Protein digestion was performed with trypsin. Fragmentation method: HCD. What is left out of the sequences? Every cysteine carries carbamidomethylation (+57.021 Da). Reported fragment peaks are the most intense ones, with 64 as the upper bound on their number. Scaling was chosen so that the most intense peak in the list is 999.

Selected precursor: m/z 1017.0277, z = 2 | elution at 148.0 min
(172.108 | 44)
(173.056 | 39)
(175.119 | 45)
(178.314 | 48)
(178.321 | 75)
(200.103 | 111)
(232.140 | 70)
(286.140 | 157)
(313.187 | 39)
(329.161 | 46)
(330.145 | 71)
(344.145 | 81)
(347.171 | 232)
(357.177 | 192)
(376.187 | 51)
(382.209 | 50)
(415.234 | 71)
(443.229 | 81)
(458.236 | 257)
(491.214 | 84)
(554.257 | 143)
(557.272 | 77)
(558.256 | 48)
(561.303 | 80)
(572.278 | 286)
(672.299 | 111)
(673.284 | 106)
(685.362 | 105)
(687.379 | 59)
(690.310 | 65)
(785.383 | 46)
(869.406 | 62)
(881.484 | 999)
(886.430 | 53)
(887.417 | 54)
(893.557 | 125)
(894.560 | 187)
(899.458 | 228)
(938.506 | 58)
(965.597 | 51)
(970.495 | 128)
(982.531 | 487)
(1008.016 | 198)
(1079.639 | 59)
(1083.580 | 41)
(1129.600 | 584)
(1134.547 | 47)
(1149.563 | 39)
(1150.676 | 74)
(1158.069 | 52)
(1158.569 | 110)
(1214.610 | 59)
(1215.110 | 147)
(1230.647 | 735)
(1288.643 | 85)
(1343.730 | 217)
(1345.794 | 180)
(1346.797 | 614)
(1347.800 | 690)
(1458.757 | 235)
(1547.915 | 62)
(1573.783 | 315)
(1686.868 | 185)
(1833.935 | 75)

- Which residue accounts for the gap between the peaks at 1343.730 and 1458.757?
  The peaks are 115.027 apart, matching aspartate (D) with residue mass 115.027.

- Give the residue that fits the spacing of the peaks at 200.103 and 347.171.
  The peaks are 147.068 apart, matching phenylalanine (F) with residue mass 147.068.

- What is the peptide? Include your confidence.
  QAFLDDLTFTPVINPEGR
Confidence in the match: fairly confident
Not ruled out: none in contention

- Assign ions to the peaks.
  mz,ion
175.12,y1+
232.14,y2+
458.24,y4+
572.28,y5+
685.36,y6+
881.48,y8+
982.53,y9+
1129.60,y10+
1230.65,y11+
1343.73,y12+
1458.76,y13+
1573.78,y14+
1686.87,y15+
1833.94,y16+
200.10,b2+
347.17,b3+
690.31,b6+
329.16,b3-H2O+
330.15,b3-NH3+
443.23,b4-NH3+
557.27,b5-H2O+
558.26,b5-NH3+
672.30,b6-H2O+
673.28,b6-NH3+
785.38,b7-H2O+
886.43,b8-H2O+
887.42,b8-NH3+
1134.55,b10-H2O+
172.11,a2+
1008.02,precursor-H2O++
344.15,internal LDD
376.19,internal FLD
491.21,internal FLDD
Another precursor seems to contribute: TCPVRPPLEPQSVCHPITSSAIFMVATLAPDAVENVR, charge 4, m/z 1015.77; its peaks: y6+ 687.38, y8+ 899.46, y9+ 970.50, y10+ 1083.58